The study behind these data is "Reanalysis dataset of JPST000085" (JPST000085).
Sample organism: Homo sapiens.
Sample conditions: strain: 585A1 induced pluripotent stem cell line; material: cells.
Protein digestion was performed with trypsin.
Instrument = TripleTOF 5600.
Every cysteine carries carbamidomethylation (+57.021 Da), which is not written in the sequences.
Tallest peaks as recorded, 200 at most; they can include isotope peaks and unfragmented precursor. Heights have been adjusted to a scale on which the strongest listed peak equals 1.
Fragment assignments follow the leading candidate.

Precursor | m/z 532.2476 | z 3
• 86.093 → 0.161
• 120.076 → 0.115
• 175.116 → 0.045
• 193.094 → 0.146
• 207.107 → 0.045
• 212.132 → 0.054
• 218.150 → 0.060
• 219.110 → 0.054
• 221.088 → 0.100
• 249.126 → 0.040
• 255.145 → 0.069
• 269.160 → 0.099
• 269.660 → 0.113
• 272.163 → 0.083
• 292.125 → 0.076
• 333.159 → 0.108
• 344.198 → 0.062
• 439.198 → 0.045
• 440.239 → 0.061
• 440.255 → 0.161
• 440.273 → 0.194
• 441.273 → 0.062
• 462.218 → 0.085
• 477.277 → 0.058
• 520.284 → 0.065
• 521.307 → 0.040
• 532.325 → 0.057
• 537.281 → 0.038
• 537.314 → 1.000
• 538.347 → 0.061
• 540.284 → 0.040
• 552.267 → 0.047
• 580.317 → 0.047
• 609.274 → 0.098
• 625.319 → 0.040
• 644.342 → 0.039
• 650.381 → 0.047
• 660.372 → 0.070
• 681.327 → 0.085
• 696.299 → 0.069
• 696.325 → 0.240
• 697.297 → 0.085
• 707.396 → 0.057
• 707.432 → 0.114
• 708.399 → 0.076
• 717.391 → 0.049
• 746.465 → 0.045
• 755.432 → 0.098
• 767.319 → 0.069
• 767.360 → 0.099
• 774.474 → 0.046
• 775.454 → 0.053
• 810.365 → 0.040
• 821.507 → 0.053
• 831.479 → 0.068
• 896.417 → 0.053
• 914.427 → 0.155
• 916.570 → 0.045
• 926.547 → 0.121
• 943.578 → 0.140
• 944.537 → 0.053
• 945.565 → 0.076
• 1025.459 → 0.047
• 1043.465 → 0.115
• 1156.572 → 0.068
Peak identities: 193.09 a2; 218.15 y2; 221.09 b2; 292.13 b3; 439.20 b4; 462.22 y4; 681.33 b6; 696.33 y6; 767.36 y7; 896.42 y8-18; 914.43 y8; 1025.46 y9-18; 1043.47 y9; 1156.57 y10
Shortlist:
  GYAFIEFASFEDAK (99%)
Molecular formula: C76H103N15O23
Monoisotopic mass: 1593.7351 Da
Matched intensity: 23%
Cleavages seen: 9 of 13
Protein match: Nucleolin (NCL, P19338)
Residues: 524-537
Protein's organism: Homo sapiens
Observed mass: 1593.721 Da